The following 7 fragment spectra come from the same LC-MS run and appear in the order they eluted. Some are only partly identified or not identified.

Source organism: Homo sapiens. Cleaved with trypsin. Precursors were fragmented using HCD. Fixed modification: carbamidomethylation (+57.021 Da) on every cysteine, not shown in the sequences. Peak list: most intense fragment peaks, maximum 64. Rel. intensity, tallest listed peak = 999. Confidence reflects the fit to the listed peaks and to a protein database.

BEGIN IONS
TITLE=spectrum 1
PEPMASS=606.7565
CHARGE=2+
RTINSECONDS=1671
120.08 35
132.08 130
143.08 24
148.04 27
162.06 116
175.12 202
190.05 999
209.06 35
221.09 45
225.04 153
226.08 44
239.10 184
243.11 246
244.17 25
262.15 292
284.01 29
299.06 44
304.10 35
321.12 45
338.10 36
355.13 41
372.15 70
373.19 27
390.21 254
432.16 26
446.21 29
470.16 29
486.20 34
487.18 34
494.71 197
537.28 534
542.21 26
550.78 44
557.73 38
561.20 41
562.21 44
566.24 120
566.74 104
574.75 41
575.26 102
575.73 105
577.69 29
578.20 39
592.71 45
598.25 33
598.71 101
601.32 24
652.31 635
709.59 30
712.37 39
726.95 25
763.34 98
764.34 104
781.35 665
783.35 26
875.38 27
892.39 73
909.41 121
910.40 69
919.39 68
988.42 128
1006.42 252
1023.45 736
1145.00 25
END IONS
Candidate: [+42.0106]-M[+15.9949]NQEDFQSR
Assignment confidence: 0.99
Lower-ranked matches: none
Elemental formula: C48H73N15O20S | Error: +8.9 ppm
Marked peaks:
m/z 190.05: b1
m/z 1023.45: y8
m/z 781.35: y6
m/z 652.31: y5
m/z 537.28: y4
m/z 262.15: y2
m/z 390.21: y3
m/z 1006.42: y8-NH3
m/z 243.11: internal-NQ
m/z 175.12: y1
m/z 909.41: y7
m/z 162.06: a1
m/z 763.34: y6-H2O
m/z 892.39: y7-NH3
m/z 372.15: internal-NQE
m/z 561.20: b4
m/z 574.75: p-CH4SO^2+
m/z 120.08: imm(F)
m/z 304.10: b2
m/z 487.18: internal-NQED
m/z 598.25: p-NH3^2+
m/z 446.21: y7-H2O^2+
m/z 373.19: y3-NH3
m/z 432.16: b3

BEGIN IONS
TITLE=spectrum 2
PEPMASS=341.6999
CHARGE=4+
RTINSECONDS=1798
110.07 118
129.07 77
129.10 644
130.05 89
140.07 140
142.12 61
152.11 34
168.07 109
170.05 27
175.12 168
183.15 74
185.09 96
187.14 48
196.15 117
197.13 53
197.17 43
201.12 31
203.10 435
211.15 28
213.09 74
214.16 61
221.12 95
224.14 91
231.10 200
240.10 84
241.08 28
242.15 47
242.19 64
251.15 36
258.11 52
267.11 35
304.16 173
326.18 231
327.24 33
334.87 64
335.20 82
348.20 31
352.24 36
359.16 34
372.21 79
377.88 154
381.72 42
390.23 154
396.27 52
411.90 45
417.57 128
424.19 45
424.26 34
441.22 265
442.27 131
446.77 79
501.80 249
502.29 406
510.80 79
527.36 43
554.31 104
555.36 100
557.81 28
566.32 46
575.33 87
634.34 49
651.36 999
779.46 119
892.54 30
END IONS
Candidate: LTEQLKPLHER
Assignment confidence: 0.99
Lower-ranked matches: none
Elemental formula: C60H102N18O18 | Error: +6.3 ppm
Marked peaks:
m/z 651.36: y5
m/z 203.10: internal-TE-CO
m/z 502.29: y8-NH3^2+
m/z 441.22: y3
m/z 501.80: y8-H2O^2+
m/z 326.18: y5^2+
m/z 231.10: internal-TE
m/z 304.16: y2
m/z 175.12: y1
m/z 390.23: y6^2+
m/z 417.57: y10^3+
m/z 779.46: y6
m/z 110.07: imm(H)
m/z 554.31: y4
m/z 221.12: y3^2+
m/z 575.33: y9^2+
m/z 240.10: internal-EQ-H2O
m/z 446.77: y7^2+
m/z 510.80: y8^2+
m/z 213.09: internal-TE-H2O
m/z 183.15: internal-PL-CO
m/z 242.19: internal-LK
m/z 214.16: internal-QL-CO
m/z 197.13: b2-H2O
m/z 258.11: internal-EQ
m/z 634.34: y5-NH3
m/z 187.14: a2
m/z 242.15: internal-QL
m/z 566.32: y9-H2O^2+
m/z 424.19: y3-NH3
m/z 381.72: y6-NH3^2+
m/z 251.15: internal-LH
m/z 267.11: internal-HE
m/z 359.16: internal-TEQ
m/z 348.20: internal-PLH
m/z 892.54: y7
m/z 211.15: internal-PL

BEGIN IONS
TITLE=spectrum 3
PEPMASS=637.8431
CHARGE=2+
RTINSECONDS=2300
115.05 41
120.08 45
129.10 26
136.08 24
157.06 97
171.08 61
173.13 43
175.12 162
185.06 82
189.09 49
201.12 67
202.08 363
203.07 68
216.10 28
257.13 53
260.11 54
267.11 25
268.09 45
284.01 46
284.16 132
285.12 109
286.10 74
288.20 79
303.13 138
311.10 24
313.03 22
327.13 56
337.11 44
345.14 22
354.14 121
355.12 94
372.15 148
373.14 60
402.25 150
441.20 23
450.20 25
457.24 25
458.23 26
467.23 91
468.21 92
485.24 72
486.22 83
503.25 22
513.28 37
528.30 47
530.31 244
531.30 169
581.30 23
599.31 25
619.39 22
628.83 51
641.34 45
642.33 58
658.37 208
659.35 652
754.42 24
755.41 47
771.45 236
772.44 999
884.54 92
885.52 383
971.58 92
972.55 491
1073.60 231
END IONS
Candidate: SNTSLLQ[+0.9840]QNLR
Assignment confidence: 0.75
Lower-ranked matches: SNTSLLQQ[+0.9840]NLR (prob. 0.20)
Marked peaks, assuming the first:
m/z 772.44: y6
m/z 659.35: y5
m/z 972.55: y8
m/z 885.52: y7
m/z 202.08: b2
m/z 530.31: y4
m/z 1073.60: y9
m/z 175.12: y1
m/z 402.25: y3
m/z 372.15: b4-H2O
m/z 303.13: b3
m/z 285.12: b3-H2O
m/z 486.22: b5-NH3
m/z 185.06: b2-NH3
m/z 288.20: y2
m/z 286.10: b3-NH3
m/z 485.24: b5-H2O
m/z 201.12: internal-SL
m/z 171.08: internal-TS-H2O
m/z 373.14: b4-NH3
m/z 642.33: y5-NH3
m/z 628.83: p-H2O^2+
m/z 189.09: internal-TS
m/z 755.41: y6-NH3
m/z 528.30: y9-H2O^2+
m/z 173.13: internal-SL-CO
m/z 513.28: y4-NH3
m/z 216.10: internal-NT
m/z 599.31: b6-NH3
m/z 503.25: b5

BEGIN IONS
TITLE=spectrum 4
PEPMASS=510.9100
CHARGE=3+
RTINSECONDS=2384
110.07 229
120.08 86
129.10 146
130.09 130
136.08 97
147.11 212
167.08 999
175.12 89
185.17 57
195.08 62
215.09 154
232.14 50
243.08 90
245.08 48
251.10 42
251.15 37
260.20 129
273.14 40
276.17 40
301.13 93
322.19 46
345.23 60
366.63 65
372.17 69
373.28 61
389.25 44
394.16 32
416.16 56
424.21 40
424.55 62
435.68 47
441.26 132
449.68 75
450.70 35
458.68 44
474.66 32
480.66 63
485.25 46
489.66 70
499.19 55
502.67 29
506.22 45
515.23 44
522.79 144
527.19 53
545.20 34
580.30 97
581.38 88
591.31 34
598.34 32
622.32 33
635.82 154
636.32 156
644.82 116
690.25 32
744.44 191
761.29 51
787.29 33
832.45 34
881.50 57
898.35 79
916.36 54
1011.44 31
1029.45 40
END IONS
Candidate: [-17.0265]-QMEDYHYAHLIK
Assignment confidence: 0.99
Lower-ranked matches: none
Elemental formula: C70H99N17O20S | Error: +7.1 ppm
Marked peaks:
m/z 110.07: imm(H)
m/z 147.11: y1
m/z 744.44: y6
m/z 636.32: y10-H2O^2+ isotope
m/z 215.09: a2
m/z 635.82: y10-H2O^2+
m/z 129.10: y1-H2O
m/z 522.79: y8^2+
m/z 441.26: y7^2+
m/z 130.09: y1-NH3
m/z 260.20: y2
m/z 644.82: y10^2+
m/z 136.08: imm(Y)
m/z 580.30: y9^2+
m/z 301.13: internal-YH
m/z 243.08: b2
m/z 581.38: y5
m/z 372.17: internal-HYA
m/z 373.28: y3
m/z 881.50: y7
m/z 416.16: internal-DYH
m/z 245.08: internal-ED
m/z 322.19: internal-AHL
m/z 485.25: internal-YAHL
m/z 273.14: internal-YH-CO
m/z 251.15: internal-HL
m/z 545.20: internal-EDYH

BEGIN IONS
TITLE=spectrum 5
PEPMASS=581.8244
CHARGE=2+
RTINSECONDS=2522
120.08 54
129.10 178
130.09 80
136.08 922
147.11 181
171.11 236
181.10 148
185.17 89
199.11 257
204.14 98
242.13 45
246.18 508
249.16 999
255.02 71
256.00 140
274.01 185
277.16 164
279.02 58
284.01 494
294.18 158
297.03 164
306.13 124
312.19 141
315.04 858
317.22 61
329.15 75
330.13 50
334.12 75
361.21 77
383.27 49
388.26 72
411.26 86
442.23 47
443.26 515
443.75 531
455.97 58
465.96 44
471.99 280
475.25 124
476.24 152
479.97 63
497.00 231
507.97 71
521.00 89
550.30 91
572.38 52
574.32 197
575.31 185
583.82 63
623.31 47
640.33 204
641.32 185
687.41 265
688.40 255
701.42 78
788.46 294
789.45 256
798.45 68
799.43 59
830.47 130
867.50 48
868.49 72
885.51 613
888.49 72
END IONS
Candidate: YLPTIVNDVK at M+1
Assignment confidence: 0.90
Lower-ranked matches: none
Elemental formula: C54H88N12O16
Marked peaks:
m/z 249.16: a2
m/z 136.08: imm(Y)
m/z 885.51: y8
m/z 443.26: y8^2+
m/z 246.18: y2
m/z 788.46: y7
m/z 687.41: b6
m/z 199.11: internal-PT
m/z 171.11: internal-PT-CO
m/z 640.33: internal-PTIVND
m/z 574.32: y5
m/z 147.11: y1
m/z 129.10: y1-H2O
m/z 277.16: b2
m/z 294.18: internal-LPT-H2O
m/z 181.10: internal-PT-H2O
m/z 312.19: internal-LPT
m/z 475.25: b4
m/z 411.26: internal-PTIV
m/z 130.09: y1-NH3
m/z 361.21: y3
m/z 329.15: internal-VND
m/z 868.49: y8-NH3
m/z 867.50: y8-H2O
m/z 442.23: internal-IVND
Looks chimeric with: M[+15.9949]WEEAIALGK, charge 2, m/z 582.30; its peaks: y2 204.14, y3 317.22, b2 334.12, y4 388.26, y6 572.38, y7 701.42, y8 830.47

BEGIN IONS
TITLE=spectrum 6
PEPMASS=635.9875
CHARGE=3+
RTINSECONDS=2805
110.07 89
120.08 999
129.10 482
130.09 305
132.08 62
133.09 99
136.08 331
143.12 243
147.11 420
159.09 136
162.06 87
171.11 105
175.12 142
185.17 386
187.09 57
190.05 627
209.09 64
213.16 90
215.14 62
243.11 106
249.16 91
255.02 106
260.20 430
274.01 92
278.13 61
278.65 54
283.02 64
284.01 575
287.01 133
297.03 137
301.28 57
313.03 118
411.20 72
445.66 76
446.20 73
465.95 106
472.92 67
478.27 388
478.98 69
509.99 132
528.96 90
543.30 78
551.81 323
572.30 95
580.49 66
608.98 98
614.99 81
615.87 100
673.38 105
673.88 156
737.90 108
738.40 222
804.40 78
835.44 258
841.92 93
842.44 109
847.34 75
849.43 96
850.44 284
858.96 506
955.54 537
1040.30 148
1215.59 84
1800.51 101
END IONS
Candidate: [+42.0106]-M[+15.9949]NQEDFQSRPILELK
Assignment confidence: 0.90
Lower-ranked matches: none
Elemental formula: C82H132N22O28S | Error: +5.5 ppm
Marked peaks:
m/z 120.08: imm(F)
m/z 190.05: b1
m/z 858.96: y14^2+
m/z 129.10: y1-H2O
m/z 260.20: y2
m/z 147.11: y1
m/z 130.09: y1-NH3
m/z 850.44: y14-NH3^2+
m/z 673.88: y11^2+ isotope
m/z 737.90: y12^2+
m/z 673.38: y11^2+
m/z 615.87: y10^2+
m/z 162.06: a1

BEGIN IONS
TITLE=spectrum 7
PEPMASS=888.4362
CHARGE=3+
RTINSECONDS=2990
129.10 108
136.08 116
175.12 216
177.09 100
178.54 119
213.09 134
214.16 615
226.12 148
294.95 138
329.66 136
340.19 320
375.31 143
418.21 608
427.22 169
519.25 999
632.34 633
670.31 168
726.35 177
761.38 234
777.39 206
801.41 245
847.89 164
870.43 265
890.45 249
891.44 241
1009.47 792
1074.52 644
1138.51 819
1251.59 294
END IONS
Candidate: QISTEEISPLENAIETM[+15.9949]ELTNER
Assignment confidence: 0.90
Lower-ranked matches: none
Elemental formula: C110H183N29O45S | Error: +8.4 ppm
Marked peaks:
m/z 519.25: y4
m/z 1138.51: y9
m/z 1009.47: y8
m/z 1074.52: y9-CH4SO
m/z 632.34: y5
m/z 214.16: a2
m/z 418.21: y3
m/z 340.19: internal-PLE
m/z 1251.59: y10
m/z 870.43: b8-H2O
m/z 801.41: b7
m/z 761.38: y6
m/z 175.12: y1
m/z 427.22: internal-EISP
m/z 670.31: b6-H2O